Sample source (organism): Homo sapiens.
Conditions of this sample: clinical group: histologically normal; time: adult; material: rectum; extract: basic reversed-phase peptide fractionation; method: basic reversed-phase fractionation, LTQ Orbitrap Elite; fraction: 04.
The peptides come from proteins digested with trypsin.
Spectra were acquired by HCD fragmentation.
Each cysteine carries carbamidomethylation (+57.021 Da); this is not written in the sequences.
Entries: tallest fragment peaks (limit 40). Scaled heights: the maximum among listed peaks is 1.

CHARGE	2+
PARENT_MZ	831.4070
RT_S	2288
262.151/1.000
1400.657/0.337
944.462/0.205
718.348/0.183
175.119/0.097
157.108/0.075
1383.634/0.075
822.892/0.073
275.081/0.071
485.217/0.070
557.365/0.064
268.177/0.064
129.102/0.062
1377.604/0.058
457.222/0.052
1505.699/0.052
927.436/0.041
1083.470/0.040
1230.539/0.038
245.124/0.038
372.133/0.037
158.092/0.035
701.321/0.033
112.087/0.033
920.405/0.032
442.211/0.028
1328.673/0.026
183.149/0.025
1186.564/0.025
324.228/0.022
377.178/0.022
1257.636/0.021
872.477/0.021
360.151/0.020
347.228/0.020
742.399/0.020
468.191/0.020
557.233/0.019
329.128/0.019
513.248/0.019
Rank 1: RKFFYSDQNVDSR (confidence 99%)
PTMs: none
Molecular formula: C73H108N22O23
Monoisotopic mass: 1660.7958 Da
Precursor mass error: +2.2 ppm
Intensity explained: 81%
Backbone bonds with an ion: 10 of 12
Residues the ladder does not order: S6-D7, Q8-N9
Labelled peaks: 262.15 y2, 1400.66 b11, 944.46 b7, 718.35 y6, 175.12 y1, 157.11 y1-H2O, 1383.63 b11-NH3, 822.89 prec-NH3++, 268.18 b2-NH3, 1377.60 y11, 1505.70 y12, 927.44 b7-NH3, 1083.47 y9, 1230.54 y10, 245.12 y2-NH3, 158.09 y1-NH3, 701.32 y6-NH3, 112.09 immonium R-NH3, 920.41 y8, 1186.56 b9, 377.18 y3, 360.15 y3-NH3, 742.40 b5